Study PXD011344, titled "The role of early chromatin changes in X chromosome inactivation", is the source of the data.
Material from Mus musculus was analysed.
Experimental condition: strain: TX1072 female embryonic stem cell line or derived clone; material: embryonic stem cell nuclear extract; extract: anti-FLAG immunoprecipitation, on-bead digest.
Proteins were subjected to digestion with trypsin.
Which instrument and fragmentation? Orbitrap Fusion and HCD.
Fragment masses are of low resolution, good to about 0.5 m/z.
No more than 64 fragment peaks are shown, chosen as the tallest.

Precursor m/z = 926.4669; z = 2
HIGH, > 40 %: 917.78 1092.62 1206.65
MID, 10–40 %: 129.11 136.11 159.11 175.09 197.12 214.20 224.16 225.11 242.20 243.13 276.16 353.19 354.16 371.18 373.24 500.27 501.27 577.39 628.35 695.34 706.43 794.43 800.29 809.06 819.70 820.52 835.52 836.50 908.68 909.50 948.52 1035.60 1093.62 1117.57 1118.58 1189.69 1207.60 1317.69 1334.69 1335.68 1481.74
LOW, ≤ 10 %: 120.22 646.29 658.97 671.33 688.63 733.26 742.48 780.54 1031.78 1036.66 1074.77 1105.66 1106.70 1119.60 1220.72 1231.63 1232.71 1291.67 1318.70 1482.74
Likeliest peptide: QLEFQNGSLEEGFVVR
Match probability: 99%
Modifications: none
Elemental formula: C82H126N22O27
Precursor mass error: +1.6 ppm
Bonds covered: 12 of 15
Neutral mass: 1850.919 Da
Order taken from the database: Q1-L2, G12-F13
Peak labels: F immonium 120.22; y1 175.09; a2 214.20; b2-H2O 224.16; b2-NH3 225.11; b2 242.20; b3-H2O 353.19; b3-NH3 354.16; b3 371.18; y3 373.24; b4-H2O 500.27; b4-NH3 501.27; y5 577.39; b5-H2O 628.35; b5 646.29; y12-H2O^2 658.97; y6 706.43; b6-H2O 742.48; y7 835.52; y7 isotope 836.50; parent-H2O^2 917.78; y8 948.52; y9 1035.60; y9 isotope 1036.66; y10-H2O 1074.77; y10 1092.62; y10 isotope 1093.62; y11 1206.65; y11 isotope 1207.60; y12-NH3 1317.69; y12-NH3 isotope 1318.70; y12 1334.69; y12 isotope 1335.68; y13 1481.74; y13 isotope 1482.74